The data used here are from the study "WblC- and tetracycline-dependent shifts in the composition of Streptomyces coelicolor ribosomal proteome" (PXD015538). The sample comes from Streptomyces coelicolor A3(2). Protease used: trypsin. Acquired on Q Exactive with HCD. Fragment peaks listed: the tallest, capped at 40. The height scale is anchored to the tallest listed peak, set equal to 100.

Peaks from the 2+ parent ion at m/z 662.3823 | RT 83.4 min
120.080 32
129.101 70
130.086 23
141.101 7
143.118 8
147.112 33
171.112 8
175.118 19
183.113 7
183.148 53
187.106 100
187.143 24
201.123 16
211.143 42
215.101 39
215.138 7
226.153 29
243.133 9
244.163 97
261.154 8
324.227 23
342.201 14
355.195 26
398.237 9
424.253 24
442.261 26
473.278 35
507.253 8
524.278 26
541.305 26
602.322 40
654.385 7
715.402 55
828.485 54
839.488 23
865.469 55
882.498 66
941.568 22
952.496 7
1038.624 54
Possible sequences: {"DVAPLLLEGLQR": 0.99}
Share of listed intensity explained: 36%; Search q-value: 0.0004; Order not shown by the fragments: D1-V2, G9-Q11
Labelled peaks: y1 (175.118); a2 (187.106); b2 (215.101); int. PLL (324.227); y4 (473.278); y5 (602.322); y6 (715.402); y7 (828.485); y8 (941.568); y9 (1038.624)